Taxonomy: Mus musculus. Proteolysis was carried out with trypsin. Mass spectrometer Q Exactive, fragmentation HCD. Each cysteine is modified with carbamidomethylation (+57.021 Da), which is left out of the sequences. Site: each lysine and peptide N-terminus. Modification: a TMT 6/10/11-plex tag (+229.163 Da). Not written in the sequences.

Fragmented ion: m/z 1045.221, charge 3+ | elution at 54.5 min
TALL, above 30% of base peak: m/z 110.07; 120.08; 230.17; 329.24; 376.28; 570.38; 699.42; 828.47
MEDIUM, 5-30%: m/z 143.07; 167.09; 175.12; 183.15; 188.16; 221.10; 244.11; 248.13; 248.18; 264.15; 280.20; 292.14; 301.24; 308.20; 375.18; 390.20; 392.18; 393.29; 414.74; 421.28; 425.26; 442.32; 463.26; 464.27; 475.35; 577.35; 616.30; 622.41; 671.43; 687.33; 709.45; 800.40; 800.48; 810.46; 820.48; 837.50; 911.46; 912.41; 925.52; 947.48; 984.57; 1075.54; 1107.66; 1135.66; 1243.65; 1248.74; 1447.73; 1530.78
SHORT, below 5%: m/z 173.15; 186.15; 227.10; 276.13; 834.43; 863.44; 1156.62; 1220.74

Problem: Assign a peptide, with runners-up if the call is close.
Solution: VLQEEPPLLPGHM(ox)GFSGDFQSFVK (99%)

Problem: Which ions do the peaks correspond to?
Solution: Imm-H 110.07, Imm-F 120.08, internal EP 227.10, intact tag 230.17, internal FQ 276.13, internal PGH 292.14, a1 301.24, internal PPL 308.20, b1 329.24, y1 376.28, internal PPLL 421.28, b2 442.32, y2 475.35, b3 570.38, y3 622.41, a4 671.43, b4 699.42, y4 709.45, b5-H2O 810.46, y5-NH3 820.48, b5 828.47, y5 837.50, b6 925.52, y6 984.57, b18 2+ 1075.54, a8 1107.66, b8 1135.66, y8 1156.62, a9 1220.74, y9 1243.65, b9 1248.74, y11 1447.73, y12-CH4SO 1530.78